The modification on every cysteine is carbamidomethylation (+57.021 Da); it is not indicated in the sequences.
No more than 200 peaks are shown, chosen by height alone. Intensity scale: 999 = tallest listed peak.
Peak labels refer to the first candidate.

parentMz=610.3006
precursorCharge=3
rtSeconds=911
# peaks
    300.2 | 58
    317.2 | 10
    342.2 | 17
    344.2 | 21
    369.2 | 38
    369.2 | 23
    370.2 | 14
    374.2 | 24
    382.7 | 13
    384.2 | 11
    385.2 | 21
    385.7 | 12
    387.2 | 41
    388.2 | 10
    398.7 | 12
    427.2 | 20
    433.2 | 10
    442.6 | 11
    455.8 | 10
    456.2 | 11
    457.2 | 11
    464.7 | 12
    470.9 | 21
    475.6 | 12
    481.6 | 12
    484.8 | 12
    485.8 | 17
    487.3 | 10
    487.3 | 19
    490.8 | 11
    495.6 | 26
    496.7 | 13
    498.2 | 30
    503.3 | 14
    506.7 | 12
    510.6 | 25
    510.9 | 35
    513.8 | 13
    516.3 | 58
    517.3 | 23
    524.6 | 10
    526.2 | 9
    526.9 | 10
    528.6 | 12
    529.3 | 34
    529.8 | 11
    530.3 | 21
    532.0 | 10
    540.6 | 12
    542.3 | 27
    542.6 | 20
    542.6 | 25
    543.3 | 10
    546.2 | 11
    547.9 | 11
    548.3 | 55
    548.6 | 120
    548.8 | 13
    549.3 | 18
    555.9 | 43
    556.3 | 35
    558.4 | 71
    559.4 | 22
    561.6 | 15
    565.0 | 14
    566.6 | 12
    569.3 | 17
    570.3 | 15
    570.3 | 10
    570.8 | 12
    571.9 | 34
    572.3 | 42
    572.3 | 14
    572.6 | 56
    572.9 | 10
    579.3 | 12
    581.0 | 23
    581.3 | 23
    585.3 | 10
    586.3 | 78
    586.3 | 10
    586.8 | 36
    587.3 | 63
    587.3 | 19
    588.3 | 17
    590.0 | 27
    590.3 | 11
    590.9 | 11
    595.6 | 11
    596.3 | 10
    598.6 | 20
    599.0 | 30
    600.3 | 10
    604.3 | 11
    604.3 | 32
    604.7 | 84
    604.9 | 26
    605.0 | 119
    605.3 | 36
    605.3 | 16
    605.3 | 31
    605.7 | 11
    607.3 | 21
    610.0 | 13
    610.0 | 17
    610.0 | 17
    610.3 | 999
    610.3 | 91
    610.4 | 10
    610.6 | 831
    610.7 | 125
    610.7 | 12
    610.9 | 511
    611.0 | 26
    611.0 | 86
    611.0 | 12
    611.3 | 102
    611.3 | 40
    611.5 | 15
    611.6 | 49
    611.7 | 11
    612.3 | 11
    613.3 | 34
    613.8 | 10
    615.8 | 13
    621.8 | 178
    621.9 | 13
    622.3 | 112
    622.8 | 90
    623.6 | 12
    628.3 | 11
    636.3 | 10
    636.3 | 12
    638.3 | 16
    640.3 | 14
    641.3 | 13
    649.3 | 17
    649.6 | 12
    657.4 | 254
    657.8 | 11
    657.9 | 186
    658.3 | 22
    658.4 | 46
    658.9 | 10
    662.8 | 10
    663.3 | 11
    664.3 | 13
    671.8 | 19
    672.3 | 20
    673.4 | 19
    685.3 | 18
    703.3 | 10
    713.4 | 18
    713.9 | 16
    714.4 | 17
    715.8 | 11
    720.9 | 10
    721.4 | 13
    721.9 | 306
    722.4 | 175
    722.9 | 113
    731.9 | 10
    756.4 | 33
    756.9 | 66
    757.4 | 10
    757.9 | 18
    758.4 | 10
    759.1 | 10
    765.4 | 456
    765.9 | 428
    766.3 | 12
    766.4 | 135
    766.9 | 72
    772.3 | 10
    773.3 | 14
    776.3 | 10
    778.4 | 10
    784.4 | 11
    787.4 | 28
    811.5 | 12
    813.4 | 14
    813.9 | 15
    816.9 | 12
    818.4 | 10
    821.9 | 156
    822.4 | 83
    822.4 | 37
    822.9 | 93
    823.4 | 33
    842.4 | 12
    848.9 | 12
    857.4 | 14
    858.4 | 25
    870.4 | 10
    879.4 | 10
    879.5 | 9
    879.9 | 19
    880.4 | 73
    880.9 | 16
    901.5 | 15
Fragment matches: y5+ at 558.4, y10++ at 586.3, y11++ +A at 621.8, y12++ +A at 657.4, y13++ +E at 721.9, y14++ +S at 765.4, y15++ +L at 821.9, b3+ +ADL at 300.2, b4+ +S at 387.2, b5+ +E at 516.3, b4-H2O+ at 369.2, parent-H2O+++ at 604.7, b4+ M+1 at 388.2, b5+ M+1 at 517.3, y5+ M+1 at 559.4
Assignment: ADLSEAANRNNDALRQA (prob. 0.99)
Mods: none | Formula: C72H121N27O29 | Theoretical neutral mass: 1827.8824 Da | Precursor error: -1.3 ppm | Cleavages seen: 7 of 16 | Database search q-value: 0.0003 | Source protein: Vimentin (VIM, P08670) | Position in protein: 296-312 | Species: Homo sapiens | Measured neutral mass: 1827.880 Da | Cleavage: one end was not made by the enzyme | Residues the ladder does not order: A1-D2, N8-D12, A13-A17

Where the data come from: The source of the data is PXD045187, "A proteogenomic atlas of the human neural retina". The analysed material came from Homo sapiens. Recorded for this sample: material: neural retina; clinical group: healthy (no visual impairment). Digested with chymotrypsin. Analysis was carried out on timsTOF Pro 2. Fragments were measured at unit resolution, so match them within 0.5 m/z.